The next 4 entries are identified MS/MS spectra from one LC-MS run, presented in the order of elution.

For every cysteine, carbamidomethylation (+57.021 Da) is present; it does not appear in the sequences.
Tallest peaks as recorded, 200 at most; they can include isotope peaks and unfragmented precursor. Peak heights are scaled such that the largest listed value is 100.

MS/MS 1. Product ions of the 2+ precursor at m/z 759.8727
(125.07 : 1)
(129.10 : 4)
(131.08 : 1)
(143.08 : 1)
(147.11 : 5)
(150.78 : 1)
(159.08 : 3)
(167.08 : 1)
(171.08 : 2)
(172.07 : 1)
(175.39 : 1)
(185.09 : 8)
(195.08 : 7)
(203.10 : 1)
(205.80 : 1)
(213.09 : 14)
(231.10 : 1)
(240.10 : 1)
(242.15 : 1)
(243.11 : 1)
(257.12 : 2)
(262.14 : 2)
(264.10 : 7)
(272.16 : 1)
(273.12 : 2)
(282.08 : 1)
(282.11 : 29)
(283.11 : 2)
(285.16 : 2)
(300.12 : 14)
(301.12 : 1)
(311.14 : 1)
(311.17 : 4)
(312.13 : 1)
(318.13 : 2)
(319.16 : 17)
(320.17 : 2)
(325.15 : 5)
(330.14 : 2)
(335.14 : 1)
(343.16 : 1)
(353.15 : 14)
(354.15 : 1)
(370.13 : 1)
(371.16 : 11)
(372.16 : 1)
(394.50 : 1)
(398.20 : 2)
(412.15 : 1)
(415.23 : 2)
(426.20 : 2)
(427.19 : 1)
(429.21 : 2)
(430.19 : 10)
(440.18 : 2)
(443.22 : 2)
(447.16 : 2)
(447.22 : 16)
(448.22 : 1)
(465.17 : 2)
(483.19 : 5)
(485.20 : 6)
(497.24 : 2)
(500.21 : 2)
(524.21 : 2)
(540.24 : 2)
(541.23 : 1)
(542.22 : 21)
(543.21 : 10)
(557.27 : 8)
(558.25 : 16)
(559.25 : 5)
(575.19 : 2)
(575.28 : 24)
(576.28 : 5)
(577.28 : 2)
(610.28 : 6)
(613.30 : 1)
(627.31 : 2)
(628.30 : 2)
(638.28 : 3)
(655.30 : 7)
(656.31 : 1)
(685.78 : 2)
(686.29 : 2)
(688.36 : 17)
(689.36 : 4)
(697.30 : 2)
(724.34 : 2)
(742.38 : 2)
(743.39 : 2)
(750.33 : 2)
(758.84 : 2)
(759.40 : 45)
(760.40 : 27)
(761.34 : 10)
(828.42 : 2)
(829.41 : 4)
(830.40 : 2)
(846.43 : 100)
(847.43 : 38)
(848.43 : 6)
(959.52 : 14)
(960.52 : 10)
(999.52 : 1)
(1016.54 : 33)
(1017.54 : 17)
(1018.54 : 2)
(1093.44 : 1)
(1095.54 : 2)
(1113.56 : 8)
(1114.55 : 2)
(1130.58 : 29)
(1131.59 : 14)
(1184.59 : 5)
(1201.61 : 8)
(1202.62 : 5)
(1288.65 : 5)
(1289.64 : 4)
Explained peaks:
mz,ion
147.11,y1 +K
262.14,y2 +D
319.16,y3 +G
447.22,y4 +Q
575.28,y5 +Q
688.36,y6 +I
846.43,y8 +SA
959.52,y9 +I
1016.54,y10 +G
1130.58,y11 +N
1201.61,y12 +A
1288.65,y13 +S
231.10,b2 +[Acetyl]-ST
318.13,b3 +S
129.10,y1-H2O
429.21,y4-H2O
430.19,y4-NH3
557.27,y5-H2O
558.25,y5-NH3
742.38,y7-NH3
828.42,y8-H2O
829.41,y8-NH3
999.52,y10-NH3
1113.56,y11-NH3
1184.59,y12-NH3
213.09,b2-H2O
300.12,b3-H2O
371.16,b4-H2O
485.20,b5-H2O
542.22,b6-H2O
543.21,b6-NH3
655.30,b7-H2O
203.10,a2
131.08,int. SA-CO
159.08,int. SA
172.07,int. NG
242.15,int. IQ
243.11,int. ANG
257.12,int. QQ
272.16,int. ISA
273.12,int. SAN
285.16,int. NGI
330.14,int. SANG
320.17,y3 isotope
576.28,y5 isotope
577.28,y5 2nd isotope
656.31,b7-H2O isotope
689.36,y6 isotope
830.40,y8-NH3 isotope
847.43,y8 isotope
848.43,y8 2nd isotope
960.52,y9 isotope
1017.54,y10 isotope
1018.54,y10 2nd isotope
1131.59,y11 isotope
Peptide call: [Acetyl]-STSANGISAIQQGDK
ID confidence: 0.99
Share of listed intensity explained: 68% | Source protein: Fanconi anemia group M protein (FANCM, Q8IYD8)

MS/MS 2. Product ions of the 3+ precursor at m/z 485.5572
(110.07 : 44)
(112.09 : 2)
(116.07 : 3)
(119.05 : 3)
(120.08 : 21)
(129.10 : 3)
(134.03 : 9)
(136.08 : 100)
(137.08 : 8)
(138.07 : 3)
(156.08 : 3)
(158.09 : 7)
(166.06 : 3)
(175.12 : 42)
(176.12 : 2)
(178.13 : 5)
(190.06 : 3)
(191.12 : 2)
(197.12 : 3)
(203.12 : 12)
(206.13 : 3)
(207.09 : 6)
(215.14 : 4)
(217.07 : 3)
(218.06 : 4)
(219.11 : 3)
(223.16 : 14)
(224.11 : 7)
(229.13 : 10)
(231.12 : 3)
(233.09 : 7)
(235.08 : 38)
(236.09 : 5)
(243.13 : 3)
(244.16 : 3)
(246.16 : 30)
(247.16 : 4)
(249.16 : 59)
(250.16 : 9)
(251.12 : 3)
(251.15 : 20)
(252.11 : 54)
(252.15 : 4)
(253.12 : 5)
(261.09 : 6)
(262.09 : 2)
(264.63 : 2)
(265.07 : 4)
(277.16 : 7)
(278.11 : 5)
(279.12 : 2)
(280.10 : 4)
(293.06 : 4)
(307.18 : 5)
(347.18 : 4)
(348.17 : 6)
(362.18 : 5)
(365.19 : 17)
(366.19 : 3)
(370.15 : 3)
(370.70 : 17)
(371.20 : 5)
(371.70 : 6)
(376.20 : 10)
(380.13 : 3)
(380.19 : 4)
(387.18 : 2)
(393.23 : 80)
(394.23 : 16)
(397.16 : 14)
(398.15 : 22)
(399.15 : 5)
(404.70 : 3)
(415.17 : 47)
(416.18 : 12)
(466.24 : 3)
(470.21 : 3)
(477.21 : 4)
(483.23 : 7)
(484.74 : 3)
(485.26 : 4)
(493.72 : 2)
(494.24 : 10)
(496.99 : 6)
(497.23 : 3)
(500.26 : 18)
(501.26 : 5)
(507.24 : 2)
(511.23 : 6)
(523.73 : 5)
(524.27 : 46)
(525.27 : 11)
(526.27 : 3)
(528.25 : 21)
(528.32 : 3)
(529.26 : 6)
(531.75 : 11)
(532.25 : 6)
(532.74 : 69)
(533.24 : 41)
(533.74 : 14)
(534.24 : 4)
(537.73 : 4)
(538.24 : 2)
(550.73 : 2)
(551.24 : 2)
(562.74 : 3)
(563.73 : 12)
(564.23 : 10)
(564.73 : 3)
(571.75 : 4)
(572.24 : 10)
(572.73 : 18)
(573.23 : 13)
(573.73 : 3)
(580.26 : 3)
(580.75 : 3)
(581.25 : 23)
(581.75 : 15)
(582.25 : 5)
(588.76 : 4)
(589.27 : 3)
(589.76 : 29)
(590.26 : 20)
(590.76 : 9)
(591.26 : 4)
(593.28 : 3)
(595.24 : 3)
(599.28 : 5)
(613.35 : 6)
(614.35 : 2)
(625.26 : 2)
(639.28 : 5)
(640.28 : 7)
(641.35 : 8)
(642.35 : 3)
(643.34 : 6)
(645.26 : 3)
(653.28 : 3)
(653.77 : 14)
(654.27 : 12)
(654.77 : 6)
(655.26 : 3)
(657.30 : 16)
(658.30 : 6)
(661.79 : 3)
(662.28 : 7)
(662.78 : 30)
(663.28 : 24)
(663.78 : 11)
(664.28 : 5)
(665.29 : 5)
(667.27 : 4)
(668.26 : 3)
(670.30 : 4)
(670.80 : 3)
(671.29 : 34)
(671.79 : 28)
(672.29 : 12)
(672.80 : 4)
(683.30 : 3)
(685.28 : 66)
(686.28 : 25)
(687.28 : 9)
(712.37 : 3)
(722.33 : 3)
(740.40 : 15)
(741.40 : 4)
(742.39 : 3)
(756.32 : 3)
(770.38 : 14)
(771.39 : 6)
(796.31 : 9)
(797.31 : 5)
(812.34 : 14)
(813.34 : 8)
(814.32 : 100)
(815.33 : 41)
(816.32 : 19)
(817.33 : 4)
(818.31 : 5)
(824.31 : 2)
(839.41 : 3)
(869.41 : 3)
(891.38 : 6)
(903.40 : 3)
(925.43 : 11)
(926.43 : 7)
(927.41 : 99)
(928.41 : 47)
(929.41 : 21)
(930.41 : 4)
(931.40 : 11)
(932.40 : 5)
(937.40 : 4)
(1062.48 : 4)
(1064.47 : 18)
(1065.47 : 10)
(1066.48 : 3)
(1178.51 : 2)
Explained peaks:
mz,ion
175.12,y1 +R
246.16,y2 +A
393.23,y3 +F
197.12,y3^2
524.27,y4 +M
1178.51,y9
589.76,y9^2
671.29,y10^2 +Y
277.16,b2 +LY
931.40,b7
158.09,y1-NH3
229.13,y2-NH3
376.20,y3-NH3
507.24,y4-NH3
667.27,y5-NH3
796.31,y6-NH3
523.73,y8-NH3^2
580.75,y9-H2O^2
581.25,y9-NH3^2
662.28,y10-H2O^2
662.78,y10-NH3^2
511.23,b4-H2O
249.16,a2
362.18,int. HLE-H2O
380.19,int. HLE
110.07,immonium H
112.09,immonium R-NH3
120.08,immonium F
136.08,immonium Y
137.08,immonium Y isotope
176.12,y1 isotope
247.16,y2 isotope
250.16,a2 isotope
394.23,y3 isotope
525.27,y4 isotope
581.75,y9-NH3^2 isotope
582.25,y9-NH3^2 2nd isotope
590.26,y9^2 isotope
590.76,y9^2 2nd isotope
591.26,y9^2 3rd isotope
663.28,y10-NH3^2 isotope
663.78,y10-NH3^2 2nd isotope
664.28,y10-NH3^2 3rd isotope
671.79,y10^2 isotope
672.29,y10^2 2nd isotope
672.80,y10^2 3rd isotope
932.40,b7 isotope
Peptide call: LYN[Deamidated]HLECMFAR
ID confidence: 0.99
Share of listed intensity explained: 35% | Source protein: Fanconi anemia group M protein (FANCM, Q8IYD8)

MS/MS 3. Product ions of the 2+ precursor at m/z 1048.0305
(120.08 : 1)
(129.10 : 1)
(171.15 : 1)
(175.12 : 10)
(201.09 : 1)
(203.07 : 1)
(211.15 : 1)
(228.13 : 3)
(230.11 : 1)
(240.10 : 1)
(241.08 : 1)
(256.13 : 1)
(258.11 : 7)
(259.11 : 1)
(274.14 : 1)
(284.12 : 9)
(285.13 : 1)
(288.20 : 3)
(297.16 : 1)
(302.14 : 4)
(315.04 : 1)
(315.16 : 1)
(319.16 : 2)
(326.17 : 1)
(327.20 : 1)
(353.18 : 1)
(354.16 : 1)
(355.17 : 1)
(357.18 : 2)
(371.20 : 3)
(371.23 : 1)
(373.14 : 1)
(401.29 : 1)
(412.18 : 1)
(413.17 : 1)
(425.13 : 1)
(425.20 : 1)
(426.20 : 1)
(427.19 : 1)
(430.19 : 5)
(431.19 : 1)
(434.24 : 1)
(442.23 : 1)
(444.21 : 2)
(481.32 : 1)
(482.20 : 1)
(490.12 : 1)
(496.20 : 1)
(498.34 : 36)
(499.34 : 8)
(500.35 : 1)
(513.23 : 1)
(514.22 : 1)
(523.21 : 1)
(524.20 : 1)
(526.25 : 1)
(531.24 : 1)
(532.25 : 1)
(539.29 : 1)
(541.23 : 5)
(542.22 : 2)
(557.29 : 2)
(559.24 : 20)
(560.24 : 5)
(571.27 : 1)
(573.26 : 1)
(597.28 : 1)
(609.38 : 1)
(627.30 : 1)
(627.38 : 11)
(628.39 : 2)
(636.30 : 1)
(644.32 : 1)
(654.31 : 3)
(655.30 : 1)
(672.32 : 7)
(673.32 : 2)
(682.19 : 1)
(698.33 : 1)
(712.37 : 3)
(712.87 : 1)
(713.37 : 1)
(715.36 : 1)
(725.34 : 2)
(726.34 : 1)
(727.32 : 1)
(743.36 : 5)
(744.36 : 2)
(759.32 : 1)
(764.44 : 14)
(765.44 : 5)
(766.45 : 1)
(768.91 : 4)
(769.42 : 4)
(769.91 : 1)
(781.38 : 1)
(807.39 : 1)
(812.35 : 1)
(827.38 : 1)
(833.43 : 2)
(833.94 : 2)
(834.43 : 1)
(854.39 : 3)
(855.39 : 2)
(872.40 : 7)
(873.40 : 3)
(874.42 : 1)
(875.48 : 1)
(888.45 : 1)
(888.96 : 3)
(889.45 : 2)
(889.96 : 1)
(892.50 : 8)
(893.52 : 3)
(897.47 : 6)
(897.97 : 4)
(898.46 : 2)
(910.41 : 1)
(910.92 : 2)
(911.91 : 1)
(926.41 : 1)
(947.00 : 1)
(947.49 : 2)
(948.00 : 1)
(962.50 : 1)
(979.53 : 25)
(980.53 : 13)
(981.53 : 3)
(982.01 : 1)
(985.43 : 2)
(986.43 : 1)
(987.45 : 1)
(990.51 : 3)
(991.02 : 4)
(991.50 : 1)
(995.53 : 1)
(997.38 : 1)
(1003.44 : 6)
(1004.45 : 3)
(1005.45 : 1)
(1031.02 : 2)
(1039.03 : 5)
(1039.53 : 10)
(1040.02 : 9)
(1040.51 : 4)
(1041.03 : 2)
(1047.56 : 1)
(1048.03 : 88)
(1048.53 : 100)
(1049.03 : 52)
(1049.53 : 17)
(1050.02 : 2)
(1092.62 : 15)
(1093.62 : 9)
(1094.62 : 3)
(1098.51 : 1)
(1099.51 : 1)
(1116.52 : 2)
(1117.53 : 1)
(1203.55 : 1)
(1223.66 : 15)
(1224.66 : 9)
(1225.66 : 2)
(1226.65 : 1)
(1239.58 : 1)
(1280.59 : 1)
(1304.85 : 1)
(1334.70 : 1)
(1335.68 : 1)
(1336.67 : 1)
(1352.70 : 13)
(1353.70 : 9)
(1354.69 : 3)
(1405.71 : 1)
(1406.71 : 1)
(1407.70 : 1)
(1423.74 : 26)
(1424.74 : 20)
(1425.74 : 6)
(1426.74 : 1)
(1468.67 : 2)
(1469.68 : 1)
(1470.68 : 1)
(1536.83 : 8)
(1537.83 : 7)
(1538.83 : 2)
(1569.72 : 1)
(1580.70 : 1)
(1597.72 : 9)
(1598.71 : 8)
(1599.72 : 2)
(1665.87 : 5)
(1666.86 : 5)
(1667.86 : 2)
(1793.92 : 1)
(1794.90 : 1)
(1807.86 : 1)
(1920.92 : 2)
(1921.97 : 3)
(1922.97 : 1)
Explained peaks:
mz,ion
175.12,y1 +R
288.20,y2 +I
401.29,y3 +I
498.34,y4 +P
627.38,y5 +Q[Deamidated]
764.44,y6 +H
892.50,y7 +Q
979.53,y8 +S
1092.62,y9 +L
1223.66,y10 +M
1352.70,y11 +E
1423.74,y12 +A
712.37,y12^2
1536.83,y13 +I
768.91,y13^2
1665.87,y14 +E
833.43,y14^2
1793.92,y15 +Q
897.47,y15^2
947.00,y16^2 +V
990.51,y17^2 +S
203.07,b2 +DS
302.14,b3 +V
430.19,b4 +Q
559.24,b5 +E
672.32,b6 +I
743.36,b7 +A
872.40,b8 +E
1003.44,b9 +M
1116.52,b10 +L
1203.55,b11 +S
1468.67,b13 +QH
1597.72,b14 +Q[Deamidated]
1807.86,b16 +PI
1920.92,b17 +I
481.32,y4-NH3
875.48,y7-NH3
962.50,y8-NH3
1334.70,y11-H2O
1335.68,y11-NH3
1406.71,y12-NH3
888.45,y15-H2O^2
888.96,y15-NH3^2
982.01,y17-NH3^2
284.12,b3-H2O
412.18,b4-H2O
413.17,b4-NH3
541.23,b5-H2O
654.31,b6-H2O
725.34,b7-H2O
854.39,b8-H2O
985.43,b9-H2O
1098.51,b10-H2O
1580.70,b14-NH3
274.14,a3
531.24,a5
644.32,a6
715.36,a7
1569.72,a14
1039.03,prec-H2O^2
1048.03,prec^2
201.09,int. AE
211.15,int. PI
228.13,int. VQ
230.11,int. QE-CO
240.10,int. QE-H2O
258.11,int. QE
297.16,int. SVQ-H2O
315.16,int. SVQ
353.18,int. QEI-H2O
357.18,int. VQE
371.20,int. QEI
442.23,int. QEIA
444.21,int. SVQE
482.20,int. SQHQ[Deamidated]
259.11,int. QE isotope
285.13,b3-H2O isotope
431.19,b4 isotope
499.34,y4 isotope
500.35,y4 2nd isotope
532.25,a5 isotope
560.24,b5 isotope
628.39,y5 isotope
673.32,b6 isotope
712.87,y12^2 isotope
713.37,y12^2 2nd isotope
726.34,b7-H2O isotope
744.36,b7 isotope
765.44,y6 isotope
766.45,y6 2nd isotope
769.42,y13^2 isotope
769.91,y13^2 2nd isotope
833.94,y14^2 isotope
834.43,y14^2 2nd isotope
855.39,b8-H2O isotope
873.40,b8 isotope
889.45,y15-NH3^2 isotope
889.96,y15-NH3^2 2nd isotope
897.97,y15^2 isotope
898.46,y15^2 2nd isotope
980.53,y8 isotope
981.53,y8 2nd isotope
986.43,b9-H2O isotope
991.02,y17^2 isotope
1004.45,b9 isotope
1005.45,b9 2nd isotope
1039.53,prec-H2O^2 isotope
1040.02,prec-H2O^2 2nd isotope
1048.53,prec^2 isotope
1049.03,prec^2 2nd isotope
1049.53,prec^2 3rd isotope
1093.62,y9 isotope
1094.62,y9 2nd isotope
1099.51,b10-H2O isotope
1117.53,b10 isotope
1224.66,y10 isotope
1225.66,y10 2nd isotope
1353.70,y11 isotope
1407.70,y12-NH3 isotope
1424.74,y12 isotope
1425.74,y12 2nd isotope
1426.74,y12 3rd isotope
1469.68,b13 isotope
1470.68,b13 2nd isotope
1537.83,y13 isotope
1538.83,y13 2nd isotope
1666.86,y14 isotope
1667.86,y14 2nd isotope
Peptide call: DSVQEIAEMLSQHQ[Deamidated]PIIR
ID confidence: 0.99
Share of listed intensity explained: 92% | Source protein: Fanconi anemia group M protein (FANCM, Q8IYD8)

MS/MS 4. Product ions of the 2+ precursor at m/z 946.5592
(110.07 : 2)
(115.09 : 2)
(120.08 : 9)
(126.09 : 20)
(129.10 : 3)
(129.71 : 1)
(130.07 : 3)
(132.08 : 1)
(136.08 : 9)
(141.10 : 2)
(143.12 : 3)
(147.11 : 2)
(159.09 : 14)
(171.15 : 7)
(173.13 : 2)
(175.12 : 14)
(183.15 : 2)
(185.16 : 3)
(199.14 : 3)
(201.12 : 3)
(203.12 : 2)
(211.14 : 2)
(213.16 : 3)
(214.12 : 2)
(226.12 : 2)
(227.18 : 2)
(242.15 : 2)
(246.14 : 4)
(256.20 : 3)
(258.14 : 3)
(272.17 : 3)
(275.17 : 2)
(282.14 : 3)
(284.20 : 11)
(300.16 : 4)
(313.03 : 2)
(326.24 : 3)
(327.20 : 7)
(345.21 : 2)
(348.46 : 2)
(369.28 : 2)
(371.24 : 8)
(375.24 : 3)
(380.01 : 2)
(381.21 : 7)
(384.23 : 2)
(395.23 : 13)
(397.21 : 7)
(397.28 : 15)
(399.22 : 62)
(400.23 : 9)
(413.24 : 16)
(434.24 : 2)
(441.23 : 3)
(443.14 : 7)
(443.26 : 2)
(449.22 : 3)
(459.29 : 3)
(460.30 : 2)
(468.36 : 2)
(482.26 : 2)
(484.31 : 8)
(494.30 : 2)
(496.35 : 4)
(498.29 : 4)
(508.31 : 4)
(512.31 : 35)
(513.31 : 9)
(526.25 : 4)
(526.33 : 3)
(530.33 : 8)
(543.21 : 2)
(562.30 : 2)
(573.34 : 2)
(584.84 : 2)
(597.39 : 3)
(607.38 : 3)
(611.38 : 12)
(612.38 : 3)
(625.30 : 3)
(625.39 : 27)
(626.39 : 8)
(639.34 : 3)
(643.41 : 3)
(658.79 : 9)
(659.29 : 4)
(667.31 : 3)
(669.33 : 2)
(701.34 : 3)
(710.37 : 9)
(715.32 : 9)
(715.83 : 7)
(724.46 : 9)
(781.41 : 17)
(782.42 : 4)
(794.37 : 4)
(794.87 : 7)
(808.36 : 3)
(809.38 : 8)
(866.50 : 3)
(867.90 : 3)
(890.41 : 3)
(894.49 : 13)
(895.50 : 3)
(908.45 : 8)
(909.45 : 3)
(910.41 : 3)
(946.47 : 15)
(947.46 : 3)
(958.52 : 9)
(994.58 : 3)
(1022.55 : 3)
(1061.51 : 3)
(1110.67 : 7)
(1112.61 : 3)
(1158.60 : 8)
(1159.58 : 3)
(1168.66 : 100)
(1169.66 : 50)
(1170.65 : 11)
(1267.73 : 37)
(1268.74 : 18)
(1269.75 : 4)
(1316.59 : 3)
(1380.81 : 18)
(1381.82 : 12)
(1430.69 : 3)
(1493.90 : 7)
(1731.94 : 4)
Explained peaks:
mz,ion
147.11,y1 +K
275.17,y2 +Q
459.29,y4 +AI
530.33,y5 +A
643.41,y6 +L
958.52,y9 +GEE
1168.66,y11 +PL
584.84,y11^2
1267.73,y12 +V
1380.81,y13 +I
1493.90,y14 +L
399.22,b3 +[Acetyl]-VEK
512.31,b4 +L
625.39,b5 +I
724.46,b6 +V
129.10,y1-H2O
258.14,y2-NH3
381.21,b3-H2O
494.30,b4-H2O
607.38,b5-H2O
484.31,a4
183.15,int. PL-CO
185.16,int. IV-CO
211.14,int. PL
213.16,int. IV
227.18,int. LI
282.14,int. LGE-H2O
300.16,int. LGE
326.24,int. LIV
397.21,int. PLGE
526.25,int. PLGEE
639.34,int. PLGEEL
400.23,b3 isotope
460.30,y4 isotope
513.31,b4 isotope
626.39,b5 isotope
1169.66,y11 isotope
1268.74,y12 isotope
1269.75,y12 2nd isotope
1381.82,y13 isotope
Peptide call: [Acetyl]-VEKLIVPLGEELAAIQK
ID confidence: 0.95
Share of listed intensity explained: 52% | Source protein: Fanconi anemia group M protein (FANCM, Q8IYD8)

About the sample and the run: The sample derives from Homo sapiens. Digestion of the proteins employed trypsin. Precursors were fragmented using HCD.